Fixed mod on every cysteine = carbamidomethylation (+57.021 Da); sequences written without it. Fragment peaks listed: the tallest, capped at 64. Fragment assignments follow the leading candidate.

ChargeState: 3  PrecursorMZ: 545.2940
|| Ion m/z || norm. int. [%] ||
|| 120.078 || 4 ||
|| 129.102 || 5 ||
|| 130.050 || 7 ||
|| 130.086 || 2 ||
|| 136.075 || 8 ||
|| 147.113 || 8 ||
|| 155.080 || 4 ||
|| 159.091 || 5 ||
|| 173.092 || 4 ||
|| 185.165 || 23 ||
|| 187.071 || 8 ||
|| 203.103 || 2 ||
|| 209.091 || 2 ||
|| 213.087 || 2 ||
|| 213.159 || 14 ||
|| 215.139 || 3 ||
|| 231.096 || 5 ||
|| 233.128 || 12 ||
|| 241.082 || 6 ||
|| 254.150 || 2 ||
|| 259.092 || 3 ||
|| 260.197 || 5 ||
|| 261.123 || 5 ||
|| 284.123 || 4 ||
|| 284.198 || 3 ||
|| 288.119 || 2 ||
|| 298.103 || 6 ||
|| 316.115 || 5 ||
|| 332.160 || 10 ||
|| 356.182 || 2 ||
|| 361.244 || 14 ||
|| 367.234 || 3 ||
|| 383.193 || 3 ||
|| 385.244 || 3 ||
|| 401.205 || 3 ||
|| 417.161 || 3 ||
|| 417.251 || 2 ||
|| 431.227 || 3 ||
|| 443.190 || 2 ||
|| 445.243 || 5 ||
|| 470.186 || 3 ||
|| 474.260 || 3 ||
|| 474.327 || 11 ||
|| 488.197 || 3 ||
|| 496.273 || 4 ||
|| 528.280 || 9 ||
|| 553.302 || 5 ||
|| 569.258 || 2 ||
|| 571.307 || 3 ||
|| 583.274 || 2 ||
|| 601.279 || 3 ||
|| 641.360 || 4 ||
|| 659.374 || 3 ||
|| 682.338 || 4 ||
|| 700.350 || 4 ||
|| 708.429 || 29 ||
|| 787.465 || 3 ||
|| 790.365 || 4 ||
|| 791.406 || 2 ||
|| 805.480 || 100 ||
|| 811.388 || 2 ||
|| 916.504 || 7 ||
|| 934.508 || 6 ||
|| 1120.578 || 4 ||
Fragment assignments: y1 147.11 | y2 260.20 | y3 361.24 | y4 474.33 | y6 708.43 | y7 805.48 | y10 1120.58 | b2 213.16 | b3 284.20 | b4 385.24 | b6 571.31 | b7 700.35 | y1-H2O 129.10 | y1-NH3 130.09 | y7-H2O 787.47 | y8-H2O 916.50 | b4-H2O 367.23 | b5-H2O 496.27 | b6-H2O 553.30 | b7-H2O 682.34 | b8-H2O 811.39 | a2 185.17 | AT-H2O internal 155.08 | AT internal 173.09 | EG internal 187.07 | TE-CO internal 203.10 | TE-H2O internal 213.09 | LT internal 215.14 | TE internal 231.10 | PY-CO internal 233.13 | EE-H2O internal 241.08 | EE internal 259.09 | PY internal 261.12 | TEG internal 288.12 | EGE-H2O internal 298.10 | EGE internal 316.12 | PYA internal 332.16 | VATE internal 401.21 | TEGE internal 417.16 | PYAL internal 445.24 | PYALTL internal 659.37 | imm(Y) 136.08
Peptide matches:
  IVATEGEEPYALTLK, probability 99%
Molecular formula: C74H120N16O25; Calculated mass: 1632.8611 Da; Mass error: -0.5 ppm; Explained intensity: 82%; Protein: XRCC4 coiled-coil domain-containing protein (SMACR_02334, A0A8S8ZXB1); Position in protein: 48-62; Measured neutral mass: 1632.860 Da; Residues the ladder does not order: I1-V2, Y10-A11

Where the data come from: Taxon: Sordaria macrospora. Conditions of this sample: strain: R19027 (wild type); genotype: wild type; genome: PRJNA391581; material: mycelium; time: 7 days; medium: BMM liquid medium; method: trypsin digestion, pH 8. Proteins were subjected to digestion with trypsin.